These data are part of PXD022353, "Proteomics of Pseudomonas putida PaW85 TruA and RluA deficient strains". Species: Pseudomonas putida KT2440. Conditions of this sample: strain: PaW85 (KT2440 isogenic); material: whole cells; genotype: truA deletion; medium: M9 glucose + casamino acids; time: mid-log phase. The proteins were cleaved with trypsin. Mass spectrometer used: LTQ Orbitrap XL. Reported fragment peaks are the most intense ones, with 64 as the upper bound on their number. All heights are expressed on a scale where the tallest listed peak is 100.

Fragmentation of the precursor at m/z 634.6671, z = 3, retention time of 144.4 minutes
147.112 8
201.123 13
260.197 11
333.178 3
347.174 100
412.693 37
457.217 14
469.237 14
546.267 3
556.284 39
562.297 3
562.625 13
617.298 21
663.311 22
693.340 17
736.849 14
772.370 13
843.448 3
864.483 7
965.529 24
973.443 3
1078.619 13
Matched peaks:
147.112,y1 +K
260.197,y2 +L
864.483,y8
965.529,y9 +T
1078.619,y10 +L
457.217,b4
556.284,b5 +V
693.340,b6 +H
347.174,b6^2
412.693,b7^2 +M
469.237,b8^2 +L
663.311,b12^2
736.849,b13^2 +F
772.370,b14^2 +A
Match: RGNEVHMLTTGEFAVLK
Confidence: 99%
Molecular formula: C83H136N24O25S
Monoisotopic mass: 1900.9829 Da
Precursor error: -1.8 ppm
Matched intensity: 84%
Cleavages seen: 11 of 16
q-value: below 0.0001
Stretches of unproven order: R1-E4, T10-E12